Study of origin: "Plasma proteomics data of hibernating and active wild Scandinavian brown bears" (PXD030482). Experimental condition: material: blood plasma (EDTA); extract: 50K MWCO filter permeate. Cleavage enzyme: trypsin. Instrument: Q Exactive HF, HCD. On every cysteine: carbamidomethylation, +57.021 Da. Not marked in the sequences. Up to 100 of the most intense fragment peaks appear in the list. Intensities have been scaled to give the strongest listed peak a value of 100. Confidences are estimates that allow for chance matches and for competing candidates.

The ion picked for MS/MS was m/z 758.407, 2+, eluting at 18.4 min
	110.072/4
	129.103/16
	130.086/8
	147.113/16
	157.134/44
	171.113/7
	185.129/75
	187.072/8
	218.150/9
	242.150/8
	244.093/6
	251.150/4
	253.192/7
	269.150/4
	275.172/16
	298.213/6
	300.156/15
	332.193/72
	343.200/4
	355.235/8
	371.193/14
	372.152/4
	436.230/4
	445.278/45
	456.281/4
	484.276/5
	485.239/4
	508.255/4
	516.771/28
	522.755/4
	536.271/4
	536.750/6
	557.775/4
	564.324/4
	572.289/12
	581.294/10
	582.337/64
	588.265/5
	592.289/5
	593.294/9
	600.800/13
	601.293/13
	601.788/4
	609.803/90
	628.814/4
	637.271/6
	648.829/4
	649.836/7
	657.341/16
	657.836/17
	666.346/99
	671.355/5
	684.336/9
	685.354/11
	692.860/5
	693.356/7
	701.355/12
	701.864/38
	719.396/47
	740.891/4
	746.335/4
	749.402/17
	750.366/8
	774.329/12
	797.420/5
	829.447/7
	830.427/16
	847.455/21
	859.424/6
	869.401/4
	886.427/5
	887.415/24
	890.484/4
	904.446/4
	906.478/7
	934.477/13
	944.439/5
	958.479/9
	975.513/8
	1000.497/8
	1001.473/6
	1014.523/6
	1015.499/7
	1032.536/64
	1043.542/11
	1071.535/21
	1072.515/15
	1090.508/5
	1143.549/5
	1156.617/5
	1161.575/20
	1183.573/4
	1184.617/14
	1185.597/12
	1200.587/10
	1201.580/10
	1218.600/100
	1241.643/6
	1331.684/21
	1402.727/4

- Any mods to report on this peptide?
  Nope.

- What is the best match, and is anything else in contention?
  LAIGEGQQHHLGGAK
Posterior probability: 0.99

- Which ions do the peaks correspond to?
  110.072 is imm(H), 129.103 is y(1)-H2O, 130.086 is y(1)-NH3, 147.113 is y(1), 157.134 is a(2), 171.113 is IG internal, 185.129 is b(2), 187.072 is GE internal, 218.150 is y(2), 242.150 is AIG internal, 244.093 is GEG internal, 251.150 is HL internal, 275.172 is y(3), 298.213 is b(3), 300.156 is IGE internal, 332.193 is y(4), 355.235 is b(4), 371.193 is AIGE internal, 372.152 is GEGQ internal, 445.278 is y(5), 456.281 is a(5), 484.276 is b(5), 508.255 is y(10)-NH3++, 516.771 is y(10)++, 536.271 is b(10)++, 572.289 is y(11)-H2O++, 581.294 is y(11)++, 582.337 is y(6), 600.800 is y(12)-H2O++, 601.293 is y(12)-NH3++, 609.803 is y(12)++, 649.836 is b(13)++, 657.341 is y(13)-H2O++, 657.836 is y(13)-NH3++, 666.346 is y(13)++, 685.354 is b(14)++, 692.860 is y(14)-H2O++, 693.356 is y(14)-NH3++, 701.864 is y(14)++, 719.396 is y(7), 749.402 is precursor-H2O++, 797.420 is b(8), 830.427 is y(8)-NH3, 847.455 is y(8), 906.478 is a(9), 934.477 is b(9), 958.479 is y(9)-NH3, 975.513 is y(9), 1032.536 is y(10), 1043.542 is a(10), 1071.535 is b(10), 1156.617 is a(11), 1161.575 is y(11), 1184.617 is b(11), 1200.587 is y(12)-H2O, 1201.580 is y(12)-NH3, 1218.600 is y(12), 1241.643 is b(12), 1331.684 is y(13), 1402.727 is y(14)